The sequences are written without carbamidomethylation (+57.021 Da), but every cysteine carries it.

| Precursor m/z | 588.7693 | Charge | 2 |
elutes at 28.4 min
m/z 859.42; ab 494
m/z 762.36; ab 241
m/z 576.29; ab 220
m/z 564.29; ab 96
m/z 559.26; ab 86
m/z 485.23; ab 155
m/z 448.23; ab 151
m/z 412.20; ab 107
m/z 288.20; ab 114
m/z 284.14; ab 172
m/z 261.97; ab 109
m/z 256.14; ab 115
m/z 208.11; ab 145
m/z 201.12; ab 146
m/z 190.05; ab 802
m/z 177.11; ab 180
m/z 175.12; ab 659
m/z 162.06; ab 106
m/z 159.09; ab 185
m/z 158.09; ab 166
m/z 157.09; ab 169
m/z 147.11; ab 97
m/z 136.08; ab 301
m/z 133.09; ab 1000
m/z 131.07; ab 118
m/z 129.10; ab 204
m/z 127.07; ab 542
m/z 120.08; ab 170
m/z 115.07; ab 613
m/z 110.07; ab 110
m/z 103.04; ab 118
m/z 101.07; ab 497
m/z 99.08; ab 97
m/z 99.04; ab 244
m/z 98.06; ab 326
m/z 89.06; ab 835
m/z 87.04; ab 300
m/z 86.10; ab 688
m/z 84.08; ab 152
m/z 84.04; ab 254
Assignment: [Acetyl]-M[Oxidation]QPWQCLR
Certainty: secure, 99%
Monoisotopic mass: 1175.5216 Da | Precursor error: +2.1 ppm | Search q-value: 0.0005 | Protein: SRC kinase signaling inhibitor 1 (Srcin1, Q9QWI6) | Protein positions: 1-8 | Neutral mass: 1175.524 Da | Order taken from the database: none
Fragment assignments: imm Q-NH3 = 84.04; imm L/I = 86.10; imm Q = 101.07; y1-NH3 = 158.09; imm W = 159.09; a1 = 162.06; y1 = 175.12; b1 = 190.05; y2 = 288.20; y3 = 448.23; y4-NH3 = 559.26; y4 = 576.29; y5 = 762.36; y6 = 859.42

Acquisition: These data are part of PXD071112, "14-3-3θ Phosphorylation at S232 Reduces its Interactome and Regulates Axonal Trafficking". The sample originates from Mus musculus. Recorded for this sample: material: cerebral cortex; genotype: 14-3-3θ S232A knock-in; sex: male; time: 3 months of age; extract: anti-14-3-3θ immunoprecipitation. The proteins had been digested by trypsin. Instrument: LTQ Orbitrap Velos; fragmentation: HCD.